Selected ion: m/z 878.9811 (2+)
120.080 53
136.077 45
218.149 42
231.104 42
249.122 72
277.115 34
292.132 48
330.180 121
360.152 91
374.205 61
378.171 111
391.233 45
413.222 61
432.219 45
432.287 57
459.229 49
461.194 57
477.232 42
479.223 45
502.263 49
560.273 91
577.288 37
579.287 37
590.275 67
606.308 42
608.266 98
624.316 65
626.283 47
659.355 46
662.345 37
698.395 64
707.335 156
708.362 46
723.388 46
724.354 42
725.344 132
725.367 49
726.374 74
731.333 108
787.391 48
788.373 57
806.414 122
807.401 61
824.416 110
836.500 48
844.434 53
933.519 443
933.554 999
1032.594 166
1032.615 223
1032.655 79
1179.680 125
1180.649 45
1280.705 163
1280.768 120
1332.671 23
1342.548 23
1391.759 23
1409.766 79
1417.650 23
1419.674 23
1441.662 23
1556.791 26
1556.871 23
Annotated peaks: {"y2 +AK": 218.149, "y4 +TL": 432.287, "y7 +IYQ": 836.500, "y8 +P": 933.554, "y9 +V": 1032.615, "y10 +F": 1179.680, "y11 +T": 1280.705, "y12 +E": 1409.766, "b4": 477.232, "b6 +TF": 725.344, "b7 +V": 824.416, "y12-H2O": 1391.759, "b3-H2O": 330.180, "b4-H2O": 459.229, "b5-H2O": 560.273, "b6-H2O": 707.335, "b7-H2O": 806.414, "int(TF)": 249.122, "int(PIY)": 374.205, "int(PIYQ)": 502.263, "F immonium": 120.080, "Y immonium": 136.077}
Possible sequences:
1) VTFETFVPIYQTLAK (prob. 99%)
Modified residues: none
Elemental formula: C85H129N17O23
Calculated monoisotopic mass: 1755.9447 Da
Cleavages seen: 8 of 14
Measured neutral mass: 1755.948 Da

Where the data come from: Organism(s): Fasciola hepatica. Extracellular vesicles from 5 h adult worm excretory-secretory culture, concentrated by gravity flow dialysis (1000 kDa) and 0.2 µm filtered; in-solution trypsin digestion, C18 stage tip, nanoLC-ESI-MS/MS on Orbitrap Fusion, Mascot/Scaffold search. Recorded for this sample: material: extracellular vesicles from excretory-secretory products; time: adult stage, 5 h culture; extract: gravity flow dialysis isolation. The digestion used trypsin.